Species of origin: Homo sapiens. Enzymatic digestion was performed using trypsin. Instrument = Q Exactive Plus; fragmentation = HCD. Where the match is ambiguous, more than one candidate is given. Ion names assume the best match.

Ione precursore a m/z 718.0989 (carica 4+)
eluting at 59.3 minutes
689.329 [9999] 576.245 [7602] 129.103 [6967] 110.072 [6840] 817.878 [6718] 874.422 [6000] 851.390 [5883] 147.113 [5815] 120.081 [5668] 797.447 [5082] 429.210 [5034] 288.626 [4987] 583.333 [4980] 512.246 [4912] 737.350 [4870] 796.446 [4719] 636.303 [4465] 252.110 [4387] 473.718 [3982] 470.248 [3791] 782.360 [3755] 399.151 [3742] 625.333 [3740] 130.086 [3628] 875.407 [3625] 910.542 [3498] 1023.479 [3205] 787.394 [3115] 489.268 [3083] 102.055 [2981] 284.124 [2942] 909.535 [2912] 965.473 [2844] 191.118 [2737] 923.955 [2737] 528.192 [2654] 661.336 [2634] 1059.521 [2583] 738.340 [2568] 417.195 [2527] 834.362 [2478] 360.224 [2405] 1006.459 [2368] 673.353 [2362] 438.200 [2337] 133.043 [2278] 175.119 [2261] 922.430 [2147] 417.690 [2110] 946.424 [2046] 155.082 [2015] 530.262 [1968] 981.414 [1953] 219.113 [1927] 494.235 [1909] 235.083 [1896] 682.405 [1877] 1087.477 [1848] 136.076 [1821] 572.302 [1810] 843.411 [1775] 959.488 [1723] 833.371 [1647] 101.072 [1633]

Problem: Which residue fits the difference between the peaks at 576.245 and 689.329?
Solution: The gap comes to 113.084. The residue that fits is leucine or isoleucine (L/I), residue mass 113.084.

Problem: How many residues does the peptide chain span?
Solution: The peptide is 26 residues long.

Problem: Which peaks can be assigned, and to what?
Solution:
101.07 → immonium Q
102.06 → immonium E
110.07 → immonium H
129.10 → y1-H2O
130.09 → y1-NH3
147.11 → y1
155.08 → PG internal
284.12 → b3-NH3
288.63 → b5^2+
360.22 → y3
399.15 → PGED internal
417.20 → y7-H2O^2+
417.69 → y7-NH3^2+
429.21 → b4
489.27 → y4
512.25 → y9^2+
528.19 → PGEDE internal
572.30 → y5-CH4SO
576.25 → b5
625.33 → b6-CH4SO
636.30 → y5
661.34 → a6
673.35 → y6-CH4SO
689.33 → b6
737.35 → y6
782.36 → b14^2+
787.39 → y7-CH4SO
817.88 → b15^2+
834.36 → y7-NH3
843.41 → b8
851.39 → y7
874.42 → b16^2+
875.41 → b24^3+
922.43 → y8
923.96 → b17^2+
965.47 → b18-H2O^2+
1006.46 → y9-NH3
1023.48 → y9
1087.48 → b10

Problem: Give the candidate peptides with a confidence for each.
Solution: KDGQM[+15.9949]LPGEDEPLHALVTANTM[+15.9949]ENVK, 99%
Likely interfering peptide: NHIENQDEC[+57.0215]VLNVISHAR/3 at m/z 716.68, with y1 175.12, b2 252.11, y4 470.25, b4 494.24, y5 583.33, y6 682.41, y7 796.45